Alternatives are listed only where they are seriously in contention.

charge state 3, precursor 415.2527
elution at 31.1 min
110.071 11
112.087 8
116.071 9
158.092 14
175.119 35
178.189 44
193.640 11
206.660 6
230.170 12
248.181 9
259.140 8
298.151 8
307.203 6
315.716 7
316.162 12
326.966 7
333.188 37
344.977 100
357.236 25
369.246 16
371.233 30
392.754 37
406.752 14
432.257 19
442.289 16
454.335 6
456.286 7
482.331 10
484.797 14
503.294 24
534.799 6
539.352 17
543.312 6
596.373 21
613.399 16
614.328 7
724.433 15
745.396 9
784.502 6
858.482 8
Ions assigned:
m/z 175.12: y1
m/z 333.19: y3
m/z 432.26: y4
m/z 503.29: y5
m/z 745.40: y8
m/z 858.48: y9
m/z 193.64: b1^2
m/z 613.40: b4
m/z 307.20: b4^2
m/z 371.23: b5^2
m/z 406.75: b6^2
m/z 456.29: b7^2
m/z 484.80: b8^2
m/z 158.09: y1-17
m/z 259.14: y2-17
m/z 316.16: y3-17
m/z 614.33: y6-17
m/z 482.33: b2-17
m/z 539.35: b3-17
m/z 596.37: b4-17
m/z 724.43: b5-17
m/z 112.09: Imm-R-17
m/z 230.17: cleaved tag
Rank 1: [TMT6plex]-RLGGQAVGTR, confident
Calculated monoisotopic mass: 1242.7360 Da | Precursor mass error: +0.3 ppm | Intensity explained: 53% | Bond coverage: 8 of 9 | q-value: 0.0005 | Taxon: Homo sapiens | Observed mass: 1242.736 Da | Order taken from the database: none

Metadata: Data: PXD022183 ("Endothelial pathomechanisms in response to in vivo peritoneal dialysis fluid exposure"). The origin of the sample is Homo sapiens. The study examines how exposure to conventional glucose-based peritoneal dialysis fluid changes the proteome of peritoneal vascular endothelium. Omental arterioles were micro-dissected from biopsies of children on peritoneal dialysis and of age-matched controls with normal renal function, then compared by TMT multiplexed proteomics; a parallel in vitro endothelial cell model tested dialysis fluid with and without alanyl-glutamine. The proteins underwent trypsin digestion. Note that the data were acquired on Q Exactive with HCD fragmentation.